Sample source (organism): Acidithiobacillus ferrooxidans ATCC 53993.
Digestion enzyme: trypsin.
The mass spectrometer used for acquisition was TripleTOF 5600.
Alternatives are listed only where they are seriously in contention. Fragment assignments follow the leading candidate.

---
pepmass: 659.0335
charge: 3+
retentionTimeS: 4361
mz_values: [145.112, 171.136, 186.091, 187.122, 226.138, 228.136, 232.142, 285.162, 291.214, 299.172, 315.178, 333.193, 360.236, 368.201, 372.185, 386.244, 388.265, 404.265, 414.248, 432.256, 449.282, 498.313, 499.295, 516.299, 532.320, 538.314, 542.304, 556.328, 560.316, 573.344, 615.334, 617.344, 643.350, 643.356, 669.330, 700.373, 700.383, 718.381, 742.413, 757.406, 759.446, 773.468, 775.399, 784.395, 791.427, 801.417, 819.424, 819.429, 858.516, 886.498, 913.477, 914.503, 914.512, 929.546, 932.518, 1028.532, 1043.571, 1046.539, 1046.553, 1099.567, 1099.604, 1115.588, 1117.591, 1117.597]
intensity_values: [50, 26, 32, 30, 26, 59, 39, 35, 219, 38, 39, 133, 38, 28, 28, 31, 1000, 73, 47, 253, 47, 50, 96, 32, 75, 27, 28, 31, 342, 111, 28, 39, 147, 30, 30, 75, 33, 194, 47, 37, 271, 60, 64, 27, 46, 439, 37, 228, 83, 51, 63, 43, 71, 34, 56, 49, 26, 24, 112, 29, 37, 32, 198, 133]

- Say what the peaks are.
  228.136 [int. VQ]; 232.142 [b1+]; 291.214 [y1+]; 299.172 [int. LNA]; 315.178 [b2-H2O+]; 333.193 [b2+]; 372.185 [int. VSGQ]; 388.265 [y2+]; 404.265 [a3+]; 414.248 [b3-H2O+]; 432.256 [b3+]; 498.313 [y3-H2O+]; 499.295 [y3-NH3+]; 532.320 [a4+]; 542.304 [b4-H2O+]; 556.328 [y4-NH3+]; 560.316 [b4+]; 573.344 [y4+]; 643.356 [b5-H2O+]; 700.373 [b6-H2O+]; 718.381 [b6+]; 742.413 [y6-NH3+]; 759.446 [y6+]; 801.417 [b7-H2O+]; 819.429 [b7+]; 858.516 [y7+]; 914.503 [b8-H2O+]; 929.546 [y8+]; 932.518 [b8+]; 1028.532 [b9-H2O+]; 1046.553 [b9+]; 1099.604 [b10-H2O+]; 1117.597 [b10+]

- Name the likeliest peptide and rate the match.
  [iTRAQ4plex]-STVQTGTLNAVVSGQPK[iTRAQ4plex]
Confidence in the match: firm, 99%